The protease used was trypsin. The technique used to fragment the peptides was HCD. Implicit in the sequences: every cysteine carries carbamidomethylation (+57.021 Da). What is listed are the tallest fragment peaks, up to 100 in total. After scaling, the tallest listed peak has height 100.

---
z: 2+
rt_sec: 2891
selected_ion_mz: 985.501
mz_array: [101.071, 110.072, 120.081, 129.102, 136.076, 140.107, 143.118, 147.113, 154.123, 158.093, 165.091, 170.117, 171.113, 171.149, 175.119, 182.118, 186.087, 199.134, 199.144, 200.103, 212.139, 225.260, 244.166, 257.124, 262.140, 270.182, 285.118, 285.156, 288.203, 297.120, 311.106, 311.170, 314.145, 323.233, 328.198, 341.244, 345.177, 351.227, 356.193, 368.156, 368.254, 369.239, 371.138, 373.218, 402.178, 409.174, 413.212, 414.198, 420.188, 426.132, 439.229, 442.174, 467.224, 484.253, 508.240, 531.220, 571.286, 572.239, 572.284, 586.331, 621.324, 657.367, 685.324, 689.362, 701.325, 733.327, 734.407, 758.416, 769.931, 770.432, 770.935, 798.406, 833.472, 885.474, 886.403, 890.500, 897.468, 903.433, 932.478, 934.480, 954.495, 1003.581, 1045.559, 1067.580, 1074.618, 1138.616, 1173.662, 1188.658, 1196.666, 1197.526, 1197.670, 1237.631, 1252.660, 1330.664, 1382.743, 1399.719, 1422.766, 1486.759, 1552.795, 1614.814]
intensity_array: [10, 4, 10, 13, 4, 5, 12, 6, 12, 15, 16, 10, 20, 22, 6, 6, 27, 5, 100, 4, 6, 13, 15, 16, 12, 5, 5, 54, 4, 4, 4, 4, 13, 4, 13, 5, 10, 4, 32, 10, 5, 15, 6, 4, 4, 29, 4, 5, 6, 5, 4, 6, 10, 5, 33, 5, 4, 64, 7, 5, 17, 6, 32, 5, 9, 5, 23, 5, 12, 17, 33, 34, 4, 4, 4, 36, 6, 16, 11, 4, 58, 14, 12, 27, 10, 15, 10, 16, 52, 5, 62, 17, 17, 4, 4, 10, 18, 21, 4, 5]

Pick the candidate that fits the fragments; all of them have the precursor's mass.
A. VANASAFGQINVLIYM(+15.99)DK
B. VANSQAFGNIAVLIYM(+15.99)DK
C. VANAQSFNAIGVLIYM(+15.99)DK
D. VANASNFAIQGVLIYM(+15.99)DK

C fits best. Matches among the b and y ions: 12 for A, 12 for B, 20 for C and 12 for D.

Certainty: 90%
Explained peaks:
147.113,y1
262.140,y2
409.174,y3
572.239,y4
685.324,y5
798.406,y6
897.468,y7
954.495,y8
1067.580,y9
1138.616,y10
1252.660,y11
1399.719,y12
1486.759,y13
1614.814,y14
171.113,b2
285.156,b3
356.193,b4
484.253,b5
571.286,b6
903.433,b9
129.102,y1-H2O
345.177,y3-CH4SO
508.240,y4-CH4SO
621.324,y5-CH4SO
734.407,y6-CH4SO
833.472,y7-CH4SO
890.500,y8-CH4SO
1003.581,y9-CH4SO
1074.618,y10-CH4SO
1188.658,y11-CH4SO
1422.766,y13-CH4SO
467.224,b5-NH3
701.325,b7-NH3
886.403,b9-NH3
143.118,a2
328.198,a4
257.124,internal ANA
270.182,internal IGV
314.145,internal NAQ
420.188,internal SFNA
426.132,internal YM(+15.99)D
101.071,immonium Q
120.081,immonium F
136.076,immonium Y